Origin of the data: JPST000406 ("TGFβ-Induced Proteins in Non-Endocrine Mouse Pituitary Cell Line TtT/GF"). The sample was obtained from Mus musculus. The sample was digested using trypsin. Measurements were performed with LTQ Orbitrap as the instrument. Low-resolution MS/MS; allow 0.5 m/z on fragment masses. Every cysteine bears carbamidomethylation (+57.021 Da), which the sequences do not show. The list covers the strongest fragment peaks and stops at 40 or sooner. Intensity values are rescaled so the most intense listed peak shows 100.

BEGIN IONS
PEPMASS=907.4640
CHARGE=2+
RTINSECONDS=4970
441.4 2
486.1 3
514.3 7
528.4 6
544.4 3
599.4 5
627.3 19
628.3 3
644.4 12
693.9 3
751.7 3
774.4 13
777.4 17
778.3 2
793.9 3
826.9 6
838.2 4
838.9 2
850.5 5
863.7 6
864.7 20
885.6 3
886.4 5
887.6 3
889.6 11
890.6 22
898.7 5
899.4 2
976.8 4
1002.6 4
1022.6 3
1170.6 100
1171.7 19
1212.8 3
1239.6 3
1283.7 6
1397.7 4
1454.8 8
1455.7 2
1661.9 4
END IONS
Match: LFVGNLPADITEDEFK(+6)
Chance of being right: 99%
Modified residues: a heavy SILAC label on K16; Share of listed intensity explained: 66%; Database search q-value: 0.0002; Order not fixed by the main ion series: L1-F2, P7-A8, D9-I10, T11-E12, D13-F15
Ions assigned: 514.3 b_5-17, 528.4 y_9-18^2, 544.4 y_4, 627.3 b_6-17, 628.3 b_6-17 13C, 644.4 b_6, 774.4 y_6, 777.4 y_14^2, 898.7 precursor-18^2, 1002.6 y_8, 1022.6 b_10-18, 1170.6 y_10, 1171.7 y_10 13C, 1283.7 y_11, 1397.7 y_12, 1454.8 y_13, 1455.7 y_13 13C, 1661.9 b_15